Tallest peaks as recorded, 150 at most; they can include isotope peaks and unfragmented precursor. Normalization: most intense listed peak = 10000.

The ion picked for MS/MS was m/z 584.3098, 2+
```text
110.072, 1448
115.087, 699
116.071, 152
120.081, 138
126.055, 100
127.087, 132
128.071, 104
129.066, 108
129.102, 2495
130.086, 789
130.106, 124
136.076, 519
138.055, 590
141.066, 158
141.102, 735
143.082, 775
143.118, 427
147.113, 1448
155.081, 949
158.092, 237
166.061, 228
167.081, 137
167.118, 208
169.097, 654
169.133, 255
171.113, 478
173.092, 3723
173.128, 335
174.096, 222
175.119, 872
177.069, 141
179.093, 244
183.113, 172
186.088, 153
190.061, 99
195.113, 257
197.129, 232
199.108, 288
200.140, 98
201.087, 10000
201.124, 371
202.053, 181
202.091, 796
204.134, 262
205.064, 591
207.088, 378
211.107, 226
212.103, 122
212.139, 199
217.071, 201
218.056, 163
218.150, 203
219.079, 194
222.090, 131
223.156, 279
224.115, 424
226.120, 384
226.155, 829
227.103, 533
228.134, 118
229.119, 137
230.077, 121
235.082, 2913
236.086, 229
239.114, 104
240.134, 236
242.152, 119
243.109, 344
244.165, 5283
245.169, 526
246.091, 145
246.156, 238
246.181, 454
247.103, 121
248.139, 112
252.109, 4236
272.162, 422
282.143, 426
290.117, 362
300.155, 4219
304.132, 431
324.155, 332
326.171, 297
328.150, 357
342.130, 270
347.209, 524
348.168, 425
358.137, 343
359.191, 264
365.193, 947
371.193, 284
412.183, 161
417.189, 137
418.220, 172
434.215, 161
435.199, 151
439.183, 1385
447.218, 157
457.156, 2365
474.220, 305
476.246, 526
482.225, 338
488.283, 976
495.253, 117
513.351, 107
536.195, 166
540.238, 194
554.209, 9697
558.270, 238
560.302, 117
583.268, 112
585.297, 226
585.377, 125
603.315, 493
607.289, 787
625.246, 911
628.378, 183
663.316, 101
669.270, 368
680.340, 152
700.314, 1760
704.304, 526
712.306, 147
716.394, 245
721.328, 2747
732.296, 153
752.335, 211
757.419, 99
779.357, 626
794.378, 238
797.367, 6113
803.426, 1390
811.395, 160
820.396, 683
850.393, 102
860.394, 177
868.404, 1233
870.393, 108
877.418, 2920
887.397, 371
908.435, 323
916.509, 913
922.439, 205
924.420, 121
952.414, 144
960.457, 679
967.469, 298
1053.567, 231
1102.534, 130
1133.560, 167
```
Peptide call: NHLSIDGGQVK, 99%
Mods: none
Elemental formula: C49H82N16O17
Intensity explained: 20%
Backbone bonds with an ion: 9 of 10
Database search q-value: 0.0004
Neutral mass: 1166.605 Da
Order not fixed by the main ion series: none
Fragment assignments:
252.11 → b2
235.08 → b2-NH3
129.10 → y1-H2O
110.07 → immonium H
147.11 → y1
803.43 → y8
488.28 → y5
365.19 → b3
916.51 → y9
130.09 → y1-NH3
603.32 → y6
246.18 → y2
348.17 → b3-NH3
224.12 → a2
716.39 → y7
794.38 → b8
1053.57 → y10
236.09 → b2-NH3 M+1
922.44 → b9
434.22 → b4-H2O
680.34 → b6
435.20 → b4-NH3
130.11 → y1-H2O M+1
663.32 → b6-NH3

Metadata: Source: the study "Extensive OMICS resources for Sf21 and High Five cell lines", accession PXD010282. Organisms in this study: Spodoptera frugiperda and Trichoplusia ni. Experimental condition: strain: Sf21; material: cells; extract: tryptic peptides, high pH reversed-phase prefractionated; method: MaxQuant Andromeda peak list, HCD FTMS. The enzyme used for digestion was trypsin. Processing: isotope clusters collapsed and converted to charge 1; other peaks left as measured.